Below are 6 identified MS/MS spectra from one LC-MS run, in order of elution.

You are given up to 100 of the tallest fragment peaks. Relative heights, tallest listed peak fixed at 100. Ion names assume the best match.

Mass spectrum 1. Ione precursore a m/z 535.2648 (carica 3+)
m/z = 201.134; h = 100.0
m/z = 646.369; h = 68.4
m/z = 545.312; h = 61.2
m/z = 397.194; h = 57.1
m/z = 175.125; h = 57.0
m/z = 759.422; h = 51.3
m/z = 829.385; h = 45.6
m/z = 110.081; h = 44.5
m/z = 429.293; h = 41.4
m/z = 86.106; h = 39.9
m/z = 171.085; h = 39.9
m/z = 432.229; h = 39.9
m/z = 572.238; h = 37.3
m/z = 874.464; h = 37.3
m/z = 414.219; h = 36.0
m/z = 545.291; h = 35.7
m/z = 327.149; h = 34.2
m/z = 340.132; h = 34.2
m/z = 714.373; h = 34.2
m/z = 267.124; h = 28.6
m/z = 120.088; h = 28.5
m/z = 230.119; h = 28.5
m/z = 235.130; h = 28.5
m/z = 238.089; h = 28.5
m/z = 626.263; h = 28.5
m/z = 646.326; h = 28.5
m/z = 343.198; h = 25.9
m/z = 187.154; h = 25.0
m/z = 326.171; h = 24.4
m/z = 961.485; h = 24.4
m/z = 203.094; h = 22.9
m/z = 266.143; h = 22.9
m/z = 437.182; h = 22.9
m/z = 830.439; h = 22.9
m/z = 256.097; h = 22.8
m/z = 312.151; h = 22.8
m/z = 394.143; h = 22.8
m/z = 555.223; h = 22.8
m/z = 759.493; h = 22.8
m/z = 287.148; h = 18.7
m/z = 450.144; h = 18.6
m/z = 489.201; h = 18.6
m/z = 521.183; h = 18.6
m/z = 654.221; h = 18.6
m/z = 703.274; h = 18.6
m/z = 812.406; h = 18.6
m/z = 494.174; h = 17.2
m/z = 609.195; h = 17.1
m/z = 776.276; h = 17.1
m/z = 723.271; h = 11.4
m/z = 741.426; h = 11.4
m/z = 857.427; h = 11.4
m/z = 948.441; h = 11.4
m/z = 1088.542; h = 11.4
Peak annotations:
545.312 → y4
555.223 → b5-NH3
572.238 → b5
626.263 → b6-NH3
741.426 → y6-H2O
759.422 → y6
857.427 → y7-NH3
874.464 → y7
961.485 → y8
Proposed sequence: NTQNNASDLTIQER
Assignment confidence: highly likely, 90%
Elemental formula: C63H106N22O27
Theoretical neutral mass: 1602.7598 Da
Precursor neutral mass: 1602.773 Da
Order not fixed by the main ion series: N1-N5, L9-T10, I11-R14

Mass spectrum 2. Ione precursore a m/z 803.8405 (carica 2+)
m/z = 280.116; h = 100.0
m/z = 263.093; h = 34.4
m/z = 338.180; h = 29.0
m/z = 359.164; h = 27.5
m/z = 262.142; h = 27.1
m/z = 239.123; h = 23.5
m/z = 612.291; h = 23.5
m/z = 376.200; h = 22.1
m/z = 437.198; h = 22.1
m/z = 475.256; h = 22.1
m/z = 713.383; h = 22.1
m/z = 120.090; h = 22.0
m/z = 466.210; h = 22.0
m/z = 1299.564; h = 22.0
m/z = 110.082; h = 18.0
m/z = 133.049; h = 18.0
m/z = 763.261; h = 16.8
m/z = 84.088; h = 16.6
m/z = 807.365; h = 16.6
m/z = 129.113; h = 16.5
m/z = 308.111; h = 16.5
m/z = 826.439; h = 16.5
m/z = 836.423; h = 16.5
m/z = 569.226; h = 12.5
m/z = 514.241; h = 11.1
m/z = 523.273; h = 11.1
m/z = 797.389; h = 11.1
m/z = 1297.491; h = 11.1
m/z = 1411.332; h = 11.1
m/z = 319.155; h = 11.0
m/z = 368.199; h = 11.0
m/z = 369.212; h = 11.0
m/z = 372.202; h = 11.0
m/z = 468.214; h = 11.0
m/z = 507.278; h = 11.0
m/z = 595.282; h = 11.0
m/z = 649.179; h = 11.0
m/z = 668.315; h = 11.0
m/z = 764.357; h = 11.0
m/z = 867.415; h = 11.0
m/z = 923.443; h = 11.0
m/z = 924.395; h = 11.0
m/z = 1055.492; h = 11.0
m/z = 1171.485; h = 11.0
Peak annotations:
262.142 → y2
280.116 → a2
308.111 → b2
466.210 → int. HVND
475.256 → y4
595.282 → y5-NH3
649.179 → b5-H2O
826.439 → y7
923.443 → y8-NH3
1055.492 → y9
1299.564 → y11
Proposed sequence: C(+57.02)FEDDNITHVNDK
Assignment confidence: highly likely, 90%
Elemental formula: C66H99N19O26S
Theoretical neutral mass: 1605.6729 Da
Precursor neutral mass: 1605.666 Da
Order not fixed by the main ion series: C1-F2, E3-D4, D5-N6, I7-H9, V10-N11, D12-K13

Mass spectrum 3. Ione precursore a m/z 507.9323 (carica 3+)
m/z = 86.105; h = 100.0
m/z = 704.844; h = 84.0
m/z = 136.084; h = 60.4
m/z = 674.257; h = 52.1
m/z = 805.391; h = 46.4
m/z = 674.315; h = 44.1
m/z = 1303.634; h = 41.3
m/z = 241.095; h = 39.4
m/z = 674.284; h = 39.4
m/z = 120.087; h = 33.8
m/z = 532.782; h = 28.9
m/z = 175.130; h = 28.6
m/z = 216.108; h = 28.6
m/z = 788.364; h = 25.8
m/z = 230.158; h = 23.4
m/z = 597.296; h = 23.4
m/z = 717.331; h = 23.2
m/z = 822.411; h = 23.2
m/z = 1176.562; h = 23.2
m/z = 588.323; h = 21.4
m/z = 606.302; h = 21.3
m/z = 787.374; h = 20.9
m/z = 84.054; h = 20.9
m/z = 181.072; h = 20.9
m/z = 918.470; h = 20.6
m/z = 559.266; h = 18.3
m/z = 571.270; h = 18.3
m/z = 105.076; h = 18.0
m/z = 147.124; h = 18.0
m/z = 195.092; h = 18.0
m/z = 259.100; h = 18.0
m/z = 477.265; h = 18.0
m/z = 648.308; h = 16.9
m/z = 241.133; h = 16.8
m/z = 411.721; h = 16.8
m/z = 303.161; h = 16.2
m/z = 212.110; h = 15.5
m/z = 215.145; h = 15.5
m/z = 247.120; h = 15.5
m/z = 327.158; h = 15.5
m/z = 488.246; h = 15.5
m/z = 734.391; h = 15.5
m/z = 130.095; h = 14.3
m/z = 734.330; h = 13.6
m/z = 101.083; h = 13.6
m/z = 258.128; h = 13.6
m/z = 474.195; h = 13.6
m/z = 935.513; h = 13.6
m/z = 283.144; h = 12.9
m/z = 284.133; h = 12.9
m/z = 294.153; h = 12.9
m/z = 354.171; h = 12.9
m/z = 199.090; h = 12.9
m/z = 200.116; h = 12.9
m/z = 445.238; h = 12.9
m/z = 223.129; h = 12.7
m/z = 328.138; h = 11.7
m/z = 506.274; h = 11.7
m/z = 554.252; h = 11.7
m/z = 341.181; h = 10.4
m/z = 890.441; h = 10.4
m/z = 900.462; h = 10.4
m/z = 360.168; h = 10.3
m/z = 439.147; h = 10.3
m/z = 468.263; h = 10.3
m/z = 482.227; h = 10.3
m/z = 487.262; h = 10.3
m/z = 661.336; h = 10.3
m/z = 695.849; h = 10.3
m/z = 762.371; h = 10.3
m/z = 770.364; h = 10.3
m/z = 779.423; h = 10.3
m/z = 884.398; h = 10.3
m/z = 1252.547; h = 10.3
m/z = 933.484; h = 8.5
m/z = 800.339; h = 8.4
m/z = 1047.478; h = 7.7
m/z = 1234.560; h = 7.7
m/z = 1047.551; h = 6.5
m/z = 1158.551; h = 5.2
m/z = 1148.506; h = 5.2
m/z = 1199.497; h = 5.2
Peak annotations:
303.161 → y4-H2O^2+
411.721 → y6^2+
468.263 → y7^2+
477.265 → y3-NH3
532.782 → y8^2+
597.296 → y9^2+
606.302 → y4-NH3
661.336 → y10^2+
695.849 → y11-H2O^2+
704.844 → y11^2+
805.391 → y6-NH3
822.411 → y6
918.470 → y7-NH3
935.513 → y7
1176.562 → y9-NH3
1303.634 → y10-H2O
Proposed sequence: ISQEELAQEYRR
Assignment confidence: almost certain, 99%
Elemental formula: C64H104N20O23
Theoretical neutral mass: 1520.7583 Da
Precursor neutral mass: 1520.775 Da
Order not fixed by the main ion series: A7-R12

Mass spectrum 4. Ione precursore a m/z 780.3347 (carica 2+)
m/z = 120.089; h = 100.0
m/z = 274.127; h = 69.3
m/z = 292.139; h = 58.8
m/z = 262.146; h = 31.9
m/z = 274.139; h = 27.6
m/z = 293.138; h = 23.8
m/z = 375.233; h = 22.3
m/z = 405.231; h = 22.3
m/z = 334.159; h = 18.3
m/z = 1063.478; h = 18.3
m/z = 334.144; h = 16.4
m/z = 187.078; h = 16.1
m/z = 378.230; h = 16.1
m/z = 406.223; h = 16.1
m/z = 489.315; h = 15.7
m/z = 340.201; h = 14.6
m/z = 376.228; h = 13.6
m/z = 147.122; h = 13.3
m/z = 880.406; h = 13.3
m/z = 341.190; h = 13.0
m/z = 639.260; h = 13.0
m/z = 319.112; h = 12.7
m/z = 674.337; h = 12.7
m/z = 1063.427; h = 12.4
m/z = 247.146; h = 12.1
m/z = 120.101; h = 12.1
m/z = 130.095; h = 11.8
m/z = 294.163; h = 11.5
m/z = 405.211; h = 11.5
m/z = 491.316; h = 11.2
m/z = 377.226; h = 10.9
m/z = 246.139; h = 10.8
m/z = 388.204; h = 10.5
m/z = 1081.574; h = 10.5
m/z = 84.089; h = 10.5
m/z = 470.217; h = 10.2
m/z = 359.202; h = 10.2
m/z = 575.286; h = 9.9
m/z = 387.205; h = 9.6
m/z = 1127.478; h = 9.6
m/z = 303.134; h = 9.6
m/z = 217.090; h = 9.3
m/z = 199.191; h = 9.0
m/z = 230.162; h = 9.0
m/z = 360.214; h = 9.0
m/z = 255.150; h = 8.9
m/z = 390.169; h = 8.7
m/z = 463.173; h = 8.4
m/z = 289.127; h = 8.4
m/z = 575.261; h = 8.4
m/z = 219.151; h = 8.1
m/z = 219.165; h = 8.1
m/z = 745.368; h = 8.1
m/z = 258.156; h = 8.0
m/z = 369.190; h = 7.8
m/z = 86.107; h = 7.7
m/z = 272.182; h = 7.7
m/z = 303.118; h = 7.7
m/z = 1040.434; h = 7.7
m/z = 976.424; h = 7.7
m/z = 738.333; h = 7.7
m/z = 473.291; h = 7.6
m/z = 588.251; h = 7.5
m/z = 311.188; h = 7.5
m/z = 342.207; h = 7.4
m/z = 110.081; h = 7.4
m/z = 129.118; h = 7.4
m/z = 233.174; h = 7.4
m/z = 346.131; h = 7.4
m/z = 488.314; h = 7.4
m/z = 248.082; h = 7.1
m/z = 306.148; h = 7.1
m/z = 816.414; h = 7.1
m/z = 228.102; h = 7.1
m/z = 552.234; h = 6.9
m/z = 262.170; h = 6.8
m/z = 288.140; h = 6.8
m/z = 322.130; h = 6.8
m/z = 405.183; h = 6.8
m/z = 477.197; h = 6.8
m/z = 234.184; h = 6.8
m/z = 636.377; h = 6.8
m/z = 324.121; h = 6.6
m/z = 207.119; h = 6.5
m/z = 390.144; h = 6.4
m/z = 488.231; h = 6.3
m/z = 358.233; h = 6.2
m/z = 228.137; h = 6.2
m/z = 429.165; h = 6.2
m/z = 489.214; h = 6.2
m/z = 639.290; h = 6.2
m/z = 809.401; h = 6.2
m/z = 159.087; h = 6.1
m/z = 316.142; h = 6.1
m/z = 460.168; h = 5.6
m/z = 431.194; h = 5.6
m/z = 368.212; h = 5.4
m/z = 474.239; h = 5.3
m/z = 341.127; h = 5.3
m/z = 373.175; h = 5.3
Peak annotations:
306.148 → a3
334.144 → b3
405.183 → y7^2+
488.231 → y4-CH4SO
552.234 → y4
639.260 → y5
674.337 → y6-CH4SO
738.333 → y6
745.368 → y7-CH4SO
816.414 → y8-CH4SO
880.406 → y8
1040.434 → y9
1063.478 → y10-CH4SO
1127.478 → y10
Proposed sequence: GEFVSC(+57.02)AAVSEEM(+15.99)K
Assignment confidence: highly likely, 90%
Elemental formula: C64H102N16O25S2
Theoretical neutral mass: 1558.6643 Da
Precursor neutral mass: 1558.655 Da
Order not fixed by the main ion series: G1-F3, E11-K14

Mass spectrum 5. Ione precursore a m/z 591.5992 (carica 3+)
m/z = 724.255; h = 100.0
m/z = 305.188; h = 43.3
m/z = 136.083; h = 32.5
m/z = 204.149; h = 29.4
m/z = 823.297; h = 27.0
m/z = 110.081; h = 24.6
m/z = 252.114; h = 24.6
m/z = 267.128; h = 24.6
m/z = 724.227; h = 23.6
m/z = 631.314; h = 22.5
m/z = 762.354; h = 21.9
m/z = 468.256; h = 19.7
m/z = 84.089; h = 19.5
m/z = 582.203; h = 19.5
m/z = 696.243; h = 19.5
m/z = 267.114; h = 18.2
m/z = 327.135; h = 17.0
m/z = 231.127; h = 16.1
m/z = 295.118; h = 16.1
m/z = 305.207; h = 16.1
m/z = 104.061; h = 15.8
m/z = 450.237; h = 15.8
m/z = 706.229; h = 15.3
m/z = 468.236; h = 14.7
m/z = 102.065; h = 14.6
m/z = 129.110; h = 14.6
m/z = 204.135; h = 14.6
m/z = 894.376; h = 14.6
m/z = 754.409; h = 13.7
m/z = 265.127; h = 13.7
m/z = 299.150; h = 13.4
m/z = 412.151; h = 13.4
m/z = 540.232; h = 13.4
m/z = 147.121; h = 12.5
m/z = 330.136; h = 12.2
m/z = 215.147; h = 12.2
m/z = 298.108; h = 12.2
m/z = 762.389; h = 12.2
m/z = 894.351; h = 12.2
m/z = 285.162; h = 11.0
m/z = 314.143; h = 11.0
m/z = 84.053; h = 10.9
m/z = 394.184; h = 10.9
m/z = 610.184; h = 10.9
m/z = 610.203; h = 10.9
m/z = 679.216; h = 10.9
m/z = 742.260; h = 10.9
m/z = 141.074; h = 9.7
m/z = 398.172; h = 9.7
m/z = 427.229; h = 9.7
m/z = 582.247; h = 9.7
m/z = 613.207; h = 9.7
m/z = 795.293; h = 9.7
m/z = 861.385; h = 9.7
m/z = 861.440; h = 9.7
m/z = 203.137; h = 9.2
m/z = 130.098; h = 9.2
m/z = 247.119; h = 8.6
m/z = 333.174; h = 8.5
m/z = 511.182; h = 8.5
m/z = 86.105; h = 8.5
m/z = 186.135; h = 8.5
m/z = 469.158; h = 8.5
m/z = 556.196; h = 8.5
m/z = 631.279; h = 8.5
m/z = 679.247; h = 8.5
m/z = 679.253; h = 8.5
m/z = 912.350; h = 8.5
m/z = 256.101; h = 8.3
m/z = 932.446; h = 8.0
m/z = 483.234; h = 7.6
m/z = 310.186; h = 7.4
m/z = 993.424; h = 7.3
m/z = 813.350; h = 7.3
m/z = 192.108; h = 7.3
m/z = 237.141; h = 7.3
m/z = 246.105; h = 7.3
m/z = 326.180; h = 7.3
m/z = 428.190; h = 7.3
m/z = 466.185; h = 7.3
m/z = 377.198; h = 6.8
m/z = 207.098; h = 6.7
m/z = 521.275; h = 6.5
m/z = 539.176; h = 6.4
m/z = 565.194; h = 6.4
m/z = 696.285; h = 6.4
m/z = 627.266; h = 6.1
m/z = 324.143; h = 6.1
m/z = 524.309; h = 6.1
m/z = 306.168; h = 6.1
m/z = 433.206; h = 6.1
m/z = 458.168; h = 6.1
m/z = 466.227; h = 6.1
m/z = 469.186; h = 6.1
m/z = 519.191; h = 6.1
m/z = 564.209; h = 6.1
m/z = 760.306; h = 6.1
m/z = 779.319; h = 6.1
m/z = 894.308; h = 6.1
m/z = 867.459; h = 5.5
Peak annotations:
204.135 → y2
246.105 → a3
450.237 → y4-H2O
610.203 → b6-H2O
631.314 → y5
724.255 → b7-H2O
742.260 → b7
762.354 → y6
894.351 → b9-H2O
932.446 → y8
993.424 → b10-H2O
Proposed sequence: EGSGC(+57.02)HNVAVMYYTGK
Assignment confidence: highly likely, 90%
Elemental formula: C75H113N21O25S2
Theoretical neutral mass: 1771.7658 Da
Species: Helicobacter pylori
Precursor neutral mass: 1771.776 Da
Order not fixed by the main ion series: E1-N7, A9-V10, Y12-T14, G15-K16

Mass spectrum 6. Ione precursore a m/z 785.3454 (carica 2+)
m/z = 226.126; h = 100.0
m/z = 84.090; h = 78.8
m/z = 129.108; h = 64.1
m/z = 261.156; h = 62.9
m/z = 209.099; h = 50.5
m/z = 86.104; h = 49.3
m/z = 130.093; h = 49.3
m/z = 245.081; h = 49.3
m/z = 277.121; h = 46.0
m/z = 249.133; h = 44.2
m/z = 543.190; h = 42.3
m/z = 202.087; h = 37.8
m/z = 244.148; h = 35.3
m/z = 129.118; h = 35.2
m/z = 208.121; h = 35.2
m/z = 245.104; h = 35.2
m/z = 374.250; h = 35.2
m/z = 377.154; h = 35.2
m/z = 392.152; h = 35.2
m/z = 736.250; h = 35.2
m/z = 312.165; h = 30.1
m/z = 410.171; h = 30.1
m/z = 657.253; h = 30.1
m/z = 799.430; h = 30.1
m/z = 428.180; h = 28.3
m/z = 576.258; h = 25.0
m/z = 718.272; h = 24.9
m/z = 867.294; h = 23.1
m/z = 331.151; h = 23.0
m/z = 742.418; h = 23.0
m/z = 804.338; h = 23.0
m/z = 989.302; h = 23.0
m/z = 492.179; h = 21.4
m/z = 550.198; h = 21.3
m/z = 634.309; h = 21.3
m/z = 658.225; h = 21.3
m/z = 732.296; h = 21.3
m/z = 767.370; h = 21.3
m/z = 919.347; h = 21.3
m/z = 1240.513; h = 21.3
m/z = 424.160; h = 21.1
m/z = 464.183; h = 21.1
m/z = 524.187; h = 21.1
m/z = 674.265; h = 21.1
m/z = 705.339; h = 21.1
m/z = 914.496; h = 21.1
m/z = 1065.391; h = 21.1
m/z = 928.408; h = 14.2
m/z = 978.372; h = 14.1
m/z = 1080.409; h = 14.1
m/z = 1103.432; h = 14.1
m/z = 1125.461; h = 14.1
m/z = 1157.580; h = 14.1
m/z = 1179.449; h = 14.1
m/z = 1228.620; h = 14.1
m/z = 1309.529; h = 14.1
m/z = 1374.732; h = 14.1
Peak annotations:
261.156 → y2
312.165 → b3-H2O
428.180 → b4-NH3
634.309 → y5
657.253 → b6-NH3
674.265 → b6
919.347 → b8-NH3
1065.391 → b9
1125.461 → y9
1179.449 → b10-NH3
1240.513 → y10
1309.529 → b11
Proposed sequence: SNKDDNFDEMINK
Assignment confidence: highly likely, 90%
Elemental formula: C64H100N18O26S
Theoretical neutral mass: 1568.6777 Da
Precursor neutral mass: 1568.676 Da
Order not fixed by the main ion series: S1-K3, D5-N6, F7-D8, M10-I11, N12-K13

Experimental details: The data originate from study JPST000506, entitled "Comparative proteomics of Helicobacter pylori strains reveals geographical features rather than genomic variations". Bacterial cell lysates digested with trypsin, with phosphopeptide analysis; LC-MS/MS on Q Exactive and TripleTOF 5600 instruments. Experimental condition: organism: Helicobacter pylori. For digestion, trypsin was used.